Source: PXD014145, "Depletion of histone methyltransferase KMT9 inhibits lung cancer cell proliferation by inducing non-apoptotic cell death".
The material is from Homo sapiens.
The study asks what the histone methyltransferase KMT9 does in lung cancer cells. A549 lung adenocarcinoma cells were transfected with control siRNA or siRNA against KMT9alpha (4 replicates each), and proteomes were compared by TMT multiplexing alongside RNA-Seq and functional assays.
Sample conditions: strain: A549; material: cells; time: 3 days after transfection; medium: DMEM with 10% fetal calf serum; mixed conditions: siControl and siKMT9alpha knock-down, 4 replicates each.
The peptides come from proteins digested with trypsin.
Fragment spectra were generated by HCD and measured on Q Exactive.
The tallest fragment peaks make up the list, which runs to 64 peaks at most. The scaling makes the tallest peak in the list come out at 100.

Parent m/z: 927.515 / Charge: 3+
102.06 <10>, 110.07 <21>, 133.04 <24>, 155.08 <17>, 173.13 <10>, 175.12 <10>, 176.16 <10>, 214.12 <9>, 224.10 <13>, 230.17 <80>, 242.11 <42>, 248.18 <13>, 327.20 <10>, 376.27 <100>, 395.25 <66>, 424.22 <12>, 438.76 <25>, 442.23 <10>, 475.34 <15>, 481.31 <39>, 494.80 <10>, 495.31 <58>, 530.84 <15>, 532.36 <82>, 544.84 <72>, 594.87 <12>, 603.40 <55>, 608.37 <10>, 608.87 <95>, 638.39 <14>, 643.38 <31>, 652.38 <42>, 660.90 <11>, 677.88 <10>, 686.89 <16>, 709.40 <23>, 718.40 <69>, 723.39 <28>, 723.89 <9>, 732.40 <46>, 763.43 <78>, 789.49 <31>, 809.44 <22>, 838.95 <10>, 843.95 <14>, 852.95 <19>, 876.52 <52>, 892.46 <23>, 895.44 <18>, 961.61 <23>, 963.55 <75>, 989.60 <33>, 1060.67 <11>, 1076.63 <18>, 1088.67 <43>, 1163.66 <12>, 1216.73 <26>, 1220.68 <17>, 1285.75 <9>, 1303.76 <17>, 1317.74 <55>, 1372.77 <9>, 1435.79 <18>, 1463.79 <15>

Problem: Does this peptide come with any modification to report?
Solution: Yep: a TMT 6/10/11-plex tag on the N-terminus, a TMT 6/10/11-plex tag on K2, carbamidomethylation on C9, carbamidomethylation on C16 and a TMT 6/10/11-plex tag on K20.

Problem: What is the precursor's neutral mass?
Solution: First m/z − 1.00728, then × 3: 2779.523 Da.

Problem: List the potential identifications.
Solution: [TMT6plex]-SK[TMT6plex]DSLVQSC[Carbamidomethyl]PGSLSLC[Carbamidomethyl]AGVK[TMT6plex], probability 99%

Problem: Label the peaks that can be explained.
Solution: 376.27: y1+; 475.34: y2+; 532.36: y3+; 603.40: y4+; 763.43: y5+; 963.55: y7+; 1076.63: y8+; 1163.66: y9+; 1220.68: y10+; 1317.74: y11+; 789.49: b3+; 395.25: b3++; 876.52: b4+; 438.76: b4++; 989.60: b5+; 495.31: b5++; 1088.67: b6+; 544.84: b6++; 1216.73: b7+; 608.87: b7++; 1303.76: b8+; 652.38: b8++; 1463.79: b9+; 732.40: b9++; 809.44: b11++; 852.95: b12++; 1285.75: b8-H2O+; 643.38: b8-H2O++; 723.39: b9-H2O++; 723.89: b9-NH3++; 843.95: b12-H2O++; 961.61: a5+; 1060.67: a6+; 1435.79: a9+; 155.08: PG internal; 224.10: PGS-H2O internal; 242.11: PGS internal; 442.23: PGSLS internal; 133.04: Imm-C(cam); 230.17: whole tag

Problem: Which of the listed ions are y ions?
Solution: y1, y2, y3, y4, y5, y7, y8, y9, y10 and y11.